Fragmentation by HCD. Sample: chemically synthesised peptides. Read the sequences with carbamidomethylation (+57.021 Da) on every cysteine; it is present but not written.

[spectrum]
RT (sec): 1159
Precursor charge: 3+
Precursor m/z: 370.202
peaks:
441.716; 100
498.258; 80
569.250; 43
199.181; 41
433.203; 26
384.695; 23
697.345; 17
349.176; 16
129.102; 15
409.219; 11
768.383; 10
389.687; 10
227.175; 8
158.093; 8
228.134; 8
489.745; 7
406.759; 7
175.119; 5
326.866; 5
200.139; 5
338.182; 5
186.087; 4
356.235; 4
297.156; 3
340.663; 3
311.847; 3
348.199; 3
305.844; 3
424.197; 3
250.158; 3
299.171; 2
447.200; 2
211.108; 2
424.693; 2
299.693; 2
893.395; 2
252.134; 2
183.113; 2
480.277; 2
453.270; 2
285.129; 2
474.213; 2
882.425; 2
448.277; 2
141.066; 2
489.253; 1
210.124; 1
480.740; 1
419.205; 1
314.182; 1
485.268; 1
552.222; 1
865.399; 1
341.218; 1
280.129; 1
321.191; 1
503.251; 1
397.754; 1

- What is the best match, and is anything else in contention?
  #1 LLNAKCAYR, probability 0.99

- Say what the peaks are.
  175.119 = y1, 338.182 = y2, 409.219 = y3, 569.250 = y4, 285.129 = y4^2+, 697.345 = y5, 349.176 = y5^2+, 768.383 = y6, 384.695 = y6^2+, 882.425 = y7, 441.716 = y7^2+, 498.258 = y8^2+, 227.175 = b2, 341.218 = b3, 158.093 = y1-17, 552.222 = y4-17, 340.663 = y5-17^2+, 865.399 = y7-17, 433.203 = y7-17^2+, 489.745 = y8-17^2+, 199.181 = a2, 186.087 = int NA, 200.139 = int AK, 228.134 = int LN, 299.171 = int LNA, 314.182 = int NAK, 474.213 = int NAKC

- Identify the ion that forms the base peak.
  The peak at m/z 441.716 is assigned to y7^2+, which represents the last 7 residues (NAKCAYR), charge 2+.

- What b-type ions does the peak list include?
  b2 and b3.

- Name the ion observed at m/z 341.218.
  m/z 341.218: b3, the first 3 residues (LLN), charge 1+.

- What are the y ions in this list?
  y1, y2, y3, y4, y5, y6, y7 and y8.